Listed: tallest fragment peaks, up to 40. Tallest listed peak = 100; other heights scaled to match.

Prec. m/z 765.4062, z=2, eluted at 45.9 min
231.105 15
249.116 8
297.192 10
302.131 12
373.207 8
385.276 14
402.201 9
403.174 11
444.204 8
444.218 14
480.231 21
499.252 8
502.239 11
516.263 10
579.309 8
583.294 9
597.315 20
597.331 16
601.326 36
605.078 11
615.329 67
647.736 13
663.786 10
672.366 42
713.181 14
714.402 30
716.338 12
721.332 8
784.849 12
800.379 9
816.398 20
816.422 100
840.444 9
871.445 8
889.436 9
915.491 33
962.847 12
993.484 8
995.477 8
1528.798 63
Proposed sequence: VSDVTLVGSAPDITR (90%)
Error: -7.7 ppm; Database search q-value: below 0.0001; Neutral mass: 1528.798 Da; Order taken from the database: V1-D3, V4-L6, G8-S9, P11-R15
Peak annotations: y8 (816.422), b6 (615.329), y6 (672.366), y5 (601.326), y9 (915.491), b7 (714.402), b6-H2O (597.331), b3 (302.131), b9-H2O (840.444)

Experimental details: The peptides come from proteins digested with trypsin.